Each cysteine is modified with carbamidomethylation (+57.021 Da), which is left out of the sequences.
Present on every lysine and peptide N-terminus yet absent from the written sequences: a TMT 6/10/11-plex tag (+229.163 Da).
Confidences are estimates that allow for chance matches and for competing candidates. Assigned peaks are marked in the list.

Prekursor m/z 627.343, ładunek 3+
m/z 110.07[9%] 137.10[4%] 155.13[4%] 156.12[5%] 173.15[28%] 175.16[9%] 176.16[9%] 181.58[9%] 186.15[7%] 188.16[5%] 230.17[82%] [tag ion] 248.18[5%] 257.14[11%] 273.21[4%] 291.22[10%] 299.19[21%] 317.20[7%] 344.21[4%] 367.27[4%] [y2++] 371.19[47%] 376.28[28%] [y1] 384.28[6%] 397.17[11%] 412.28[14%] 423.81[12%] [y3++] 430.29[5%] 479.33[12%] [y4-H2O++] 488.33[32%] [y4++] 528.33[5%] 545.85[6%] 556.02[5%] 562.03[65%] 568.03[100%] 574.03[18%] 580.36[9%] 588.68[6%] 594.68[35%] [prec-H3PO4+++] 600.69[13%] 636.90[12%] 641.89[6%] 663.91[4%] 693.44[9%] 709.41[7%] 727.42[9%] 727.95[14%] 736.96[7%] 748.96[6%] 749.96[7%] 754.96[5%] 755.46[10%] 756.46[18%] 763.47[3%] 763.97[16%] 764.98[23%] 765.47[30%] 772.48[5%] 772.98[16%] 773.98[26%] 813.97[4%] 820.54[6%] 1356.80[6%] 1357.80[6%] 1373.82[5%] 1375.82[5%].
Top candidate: T(ph)IT(ph)AEEIKK (0.65)
Neutral mass: 1879.007 Da

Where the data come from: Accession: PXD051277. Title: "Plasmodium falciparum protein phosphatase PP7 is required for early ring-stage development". This sample is of Plasmodium falciparum 3D7 origin. Experimental condition: strain: 3D7 DiCre PP7-HA:loxP; material: schizonts (saponin-lysed parasite pellet); medium: RPMI 1640 with Albumax II in human erythrocytes; extract: SMOAC phosphopeptide enrichment, basic reversed-phase fractionation; tmt channels: vehicle (DMSO) vs rapamycin-induced PP7 disruption, 5 each; fraction: fraction 4. Protein cleavage by trypsin. Fragmentation was carried out by HCD, with Orbitrap Eclipse as the instrument.